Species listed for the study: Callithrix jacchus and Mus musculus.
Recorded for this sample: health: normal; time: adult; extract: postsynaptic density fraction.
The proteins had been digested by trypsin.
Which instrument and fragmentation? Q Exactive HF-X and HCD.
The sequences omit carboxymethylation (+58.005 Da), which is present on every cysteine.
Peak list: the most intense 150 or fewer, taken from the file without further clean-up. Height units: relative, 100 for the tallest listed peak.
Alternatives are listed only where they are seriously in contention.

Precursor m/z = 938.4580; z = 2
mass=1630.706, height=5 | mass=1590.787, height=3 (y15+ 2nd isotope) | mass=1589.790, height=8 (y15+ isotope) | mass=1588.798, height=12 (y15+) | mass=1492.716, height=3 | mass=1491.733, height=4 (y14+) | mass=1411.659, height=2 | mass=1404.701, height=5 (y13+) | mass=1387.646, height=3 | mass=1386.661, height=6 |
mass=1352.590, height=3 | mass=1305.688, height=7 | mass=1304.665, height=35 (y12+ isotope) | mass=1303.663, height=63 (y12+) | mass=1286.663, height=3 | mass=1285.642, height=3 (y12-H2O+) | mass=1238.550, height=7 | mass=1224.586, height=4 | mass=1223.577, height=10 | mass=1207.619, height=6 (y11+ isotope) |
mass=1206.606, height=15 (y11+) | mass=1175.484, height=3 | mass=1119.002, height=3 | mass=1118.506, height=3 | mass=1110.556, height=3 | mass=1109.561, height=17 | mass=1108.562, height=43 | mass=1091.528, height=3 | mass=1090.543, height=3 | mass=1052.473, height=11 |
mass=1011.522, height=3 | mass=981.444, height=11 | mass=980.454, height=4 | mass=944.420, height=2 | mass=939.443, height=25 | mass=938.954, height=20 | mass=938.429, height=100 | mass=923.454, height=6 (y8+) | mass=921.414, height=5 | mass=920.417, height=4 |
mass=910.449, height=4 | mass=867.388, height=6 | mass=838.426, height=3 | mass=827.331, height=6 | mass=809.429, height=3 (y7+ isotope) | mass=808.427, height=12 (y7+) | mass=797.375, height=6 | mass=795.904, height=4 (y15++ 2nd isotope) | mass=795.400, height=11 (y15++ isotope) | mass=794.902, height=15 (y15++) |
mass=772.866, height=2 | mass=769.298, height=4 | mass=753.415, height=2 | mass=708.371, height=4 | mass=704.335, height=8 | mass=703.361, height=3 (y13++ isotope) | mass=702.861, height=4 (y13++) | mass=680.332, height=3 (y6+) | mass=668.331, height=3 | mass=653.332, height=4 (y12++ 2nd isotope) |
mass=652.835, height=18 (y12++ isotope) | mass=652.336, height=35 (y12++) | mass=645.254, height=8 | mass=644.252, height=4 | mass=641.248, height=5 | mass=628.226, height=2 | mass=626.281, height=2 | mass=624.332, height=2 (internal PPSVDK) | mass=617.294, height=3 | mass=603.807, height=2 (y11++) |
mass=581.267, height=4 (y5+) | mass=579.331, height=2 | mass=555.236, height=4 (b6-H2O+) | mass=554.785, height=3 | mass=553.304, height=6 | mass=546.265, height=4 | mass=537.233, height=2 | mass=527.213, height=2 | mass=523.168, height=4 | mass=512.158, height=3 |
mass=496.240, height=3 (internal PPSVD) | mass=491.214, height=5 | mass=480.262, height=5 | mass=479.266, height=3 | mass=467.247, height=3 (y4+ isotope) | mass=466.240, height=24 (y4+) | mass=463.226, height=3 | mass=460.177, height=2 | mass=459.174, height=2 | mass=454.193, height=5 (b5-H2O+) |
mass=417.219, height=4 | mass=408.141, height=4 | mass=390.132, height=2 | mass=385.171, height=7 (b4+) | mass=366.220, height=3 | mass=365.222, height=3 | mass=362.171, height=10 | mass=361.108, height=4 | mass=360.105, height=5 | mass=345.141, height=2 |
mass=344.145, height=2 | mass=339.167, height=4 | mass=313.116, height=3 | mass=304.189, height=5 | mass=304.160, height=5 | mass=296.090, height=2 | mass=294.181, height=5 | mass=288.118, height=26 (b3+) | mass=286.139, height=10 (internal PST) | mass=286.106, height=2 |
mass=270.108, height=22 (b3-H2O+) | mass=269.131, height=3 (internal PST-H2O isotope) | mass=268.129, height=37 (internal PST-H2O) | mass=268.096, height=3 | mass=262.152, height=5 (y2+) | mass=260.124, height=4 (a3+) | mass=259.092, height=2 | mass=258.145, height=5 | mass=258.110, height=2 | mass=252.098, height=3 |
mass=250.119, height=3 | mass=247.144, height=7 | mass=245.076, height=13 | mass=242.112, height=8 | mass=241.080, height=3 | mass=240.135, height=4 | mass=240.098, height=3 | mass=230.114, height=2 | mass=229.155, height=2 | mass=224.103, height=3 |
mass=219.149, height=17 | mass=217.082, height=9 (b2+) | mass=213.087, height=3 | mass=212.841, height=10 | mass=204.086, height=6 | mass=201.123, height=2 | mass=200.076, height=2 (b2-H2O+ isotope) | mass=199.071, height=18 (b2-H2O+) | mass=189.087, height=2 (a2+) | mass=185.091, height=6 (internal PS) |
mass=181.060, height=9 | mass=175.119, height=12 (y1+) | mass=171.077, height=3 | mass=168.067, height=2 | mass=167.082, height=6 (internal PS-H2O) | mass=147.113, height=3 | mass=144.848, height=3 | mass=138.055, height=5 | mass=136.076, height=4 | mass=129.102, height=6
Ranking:
- [+42.0106]-SSAPSTPPSVDKVDGFSR (0.99)
PTMs: acetylation on the N-terminus
Formula: C80H126N22O30
Cleavages seen: 13 of 17
Protein match: Serine/threonine-protein phosphatase 2A 56 kDa regulatory subunit (PPP2R5E, F7DEZ3)
Position in protein: 2-19
Taxon: Callithrix jacchus
Neutral mass: 1874.901 Da